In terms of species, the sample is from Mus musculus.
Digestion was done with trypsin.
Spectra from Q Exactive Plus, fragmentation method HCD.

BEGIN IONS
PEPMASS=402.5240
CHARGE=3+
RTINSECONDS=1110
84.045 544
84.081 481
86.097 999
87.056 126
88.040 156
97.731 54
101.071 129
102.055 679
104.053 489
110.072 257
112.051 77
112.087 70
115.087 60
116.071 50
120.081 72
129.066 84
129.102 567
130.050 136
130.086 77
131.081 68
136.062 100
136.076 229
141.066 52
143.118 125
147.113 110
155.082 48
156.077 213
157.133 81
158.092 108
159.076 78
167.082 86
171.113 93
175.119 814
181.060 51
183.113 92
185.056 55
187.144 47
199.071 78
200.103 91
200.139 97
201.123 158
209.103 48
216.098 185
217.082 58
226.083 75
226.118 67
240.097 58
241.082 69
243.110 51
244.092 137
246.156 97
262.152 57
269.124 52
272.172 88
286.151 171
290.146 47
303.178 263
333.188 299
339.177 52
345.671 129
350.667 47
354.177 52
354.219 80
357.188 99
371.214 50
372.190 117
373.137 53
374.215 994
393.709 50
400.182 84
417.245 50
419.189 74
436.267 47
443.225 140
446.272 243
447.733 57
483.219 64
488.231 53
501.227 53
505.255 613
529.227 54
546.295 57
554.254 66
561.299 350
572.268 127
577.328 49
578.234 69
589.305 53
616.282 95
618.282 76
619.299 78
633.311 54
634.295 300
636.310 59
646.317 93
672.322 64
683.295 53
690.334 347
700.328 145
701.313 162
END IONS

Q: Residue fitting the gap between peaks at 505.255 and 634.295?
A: The gap amounts to 129.040; the matching residue is glutamate (E) at residue mass 129.043.

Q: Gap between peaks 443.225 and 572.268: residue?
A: The two peaks differ by 129.043; this matches glutamate (E), residue mass 129.043.

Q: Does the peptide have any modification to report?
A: No, none.

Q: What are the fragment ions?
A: 84.045 -> immonium E-H2O | 84.081 -> immonium K-NH3 | 88.040 -> immonium D | 101.071 -> immonium Q | 102.055 -> immonium E | 104.053 -> immonium M | 112.087 -> immonium R-NH3 | 120.081 -> b3-H2O^2 | 158.092 -> y1-NH3 | 175.119 -> y1 | 183.113 -> b2-NH3 | 200.139 -> b2 | 244.092 -> GDA internal | 286.151 -> y2-NH3 | 303.178 -> y2 | 354.177 -> b4-H2O | 357.188 -> y3-NH3 | 372.190 -> b4 | 373.137 -> GDAE internal | 374.215 -> y3 | 443.225 -> b5 | 488.231 -> y4-NH3 | 505.255 -> y4 | 554.254 -> b6-H2O | 572.268 -> b6 | 616.282 -> y5-H2O | 634.295 -> y5 | 683.295 -> b7-H2O | 701.313 -> b7

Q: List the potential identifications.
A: AKGDAEEMAQR, confident

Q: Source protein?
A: Band 4.1-like protein 2 (Epb41l2, O70318), residues 124 to 134.

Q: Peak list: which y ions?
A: y1, y2, y3, y4 and y5.